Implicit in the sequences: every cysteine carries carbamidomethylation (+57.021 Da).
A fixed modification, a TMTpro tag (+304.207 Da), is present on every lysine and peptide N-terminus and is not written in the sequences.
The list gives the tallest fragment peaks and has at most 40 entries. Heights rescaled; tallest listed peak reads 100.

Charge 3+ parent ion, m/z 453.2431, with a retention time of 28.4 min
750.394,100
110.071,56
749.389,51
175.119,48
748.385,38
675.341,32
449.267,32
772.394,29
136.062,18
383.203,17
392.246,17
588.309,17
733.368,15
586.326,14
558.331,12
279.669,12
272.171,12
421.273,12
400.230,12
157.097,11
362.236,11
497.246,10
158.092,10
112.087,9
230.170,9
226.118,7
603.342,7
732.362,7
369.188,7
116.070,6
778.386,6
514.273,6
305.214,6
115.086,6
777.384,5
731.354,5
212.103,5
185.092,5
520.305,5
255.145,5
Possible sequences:
  GSHPSSTPQR [strong]
Elemental formula: C50[13C]7H93N17[15N]2O19
Calculated mass: 1356.7071 Da
Intensity explained: 49%
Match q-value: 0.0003
Species: Homo sapiens
Precursor neutral mass: 1356.707 Da
Order taken from the database: S6-T7, P8-Q9
Peak assignments: 110.071 imm. H, 112.087 imm. R-NH3, 157.097 internal PS-CO, 158.092 y1-NH3, 175.119 y1, 185.092 internal PS, 226.118 internal PQ, 305.214 cleaved tag, 362.236 b1, 383.203 y3-NH3, 400.230 y3, 421.273 a2, 449.267 b2, 558.331 a3, 586.326 b3, 588.309 y5, 675.341 y6, 772.394 y7

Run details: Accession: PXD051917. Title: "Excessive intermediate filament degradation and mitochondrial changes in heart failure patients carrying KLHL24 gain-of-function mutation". The sample material stems from Homo sapiens. Digested with trypsin. Which instrument and fragmentation? Orbitrap Exploris 480 and HCD.